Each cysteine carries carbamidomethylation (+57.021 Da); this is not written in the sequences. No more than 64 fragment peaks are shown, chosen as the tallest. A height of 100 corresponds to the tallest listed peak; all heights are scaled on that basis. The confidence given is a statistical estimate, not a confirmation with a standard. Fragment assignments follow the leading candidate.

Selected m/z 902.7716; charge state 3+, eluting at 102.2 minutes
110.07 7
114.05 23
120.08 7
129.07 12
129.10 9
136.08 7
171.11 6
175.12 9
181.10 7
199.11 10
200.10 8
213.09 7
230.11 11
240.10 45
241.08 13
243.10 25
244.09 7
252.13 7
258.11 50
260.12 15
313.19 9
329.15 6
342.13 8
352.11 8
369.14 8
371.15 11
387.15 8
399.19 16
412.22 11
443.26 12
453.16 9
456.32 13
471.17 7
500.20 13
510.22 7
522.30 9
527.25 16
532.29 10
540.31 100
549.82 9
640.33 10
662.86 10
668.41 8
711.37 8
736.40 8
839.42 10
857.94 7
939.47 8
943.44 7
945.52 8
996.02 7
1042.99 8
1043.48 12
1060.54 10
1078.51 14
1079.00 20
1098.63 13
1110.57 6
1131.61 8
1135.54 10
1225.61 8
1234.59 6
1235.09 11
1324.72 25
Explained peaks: y1 at 175.12; y4 at 532.29; y9 at 1098.63; y9²⁺ at 549.82; y11 at 1324.72; y11²⁺ at 662.86; y12²⁺ at 736.40; y14²⁺ at 857.94; y15²⁺ at 939.47; y16²⁺ at 996.02; y17²⁺ at 1060.54; b2 at 258.11; b2-H2O at 240.10; b3-NH3 at 342.13; b4-NH3 at 471.17; a2 at 230.11; Imm-F at 120.08; Imm-Y at 136.08
Putative peptide: QETEVELYNEFPEPIKLDKNDR
ID confidence: 90%
Close rivals: n/a
Modified residues: none
Bonds covered: 10 of 21
Observed mass: 2705.293 Da
Residues the ladder does not order: Q1-E2, T3-V5, N9-E10, P12-E13, P14-D18, K19-D21

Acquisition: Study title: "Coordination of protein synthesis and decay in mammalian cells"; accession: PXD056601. Sample: Mus musculus. Proteins were cut into peptides with trypsin. Acquisition details: instrument Orbitrap Exploris 480, fragmentation HCD.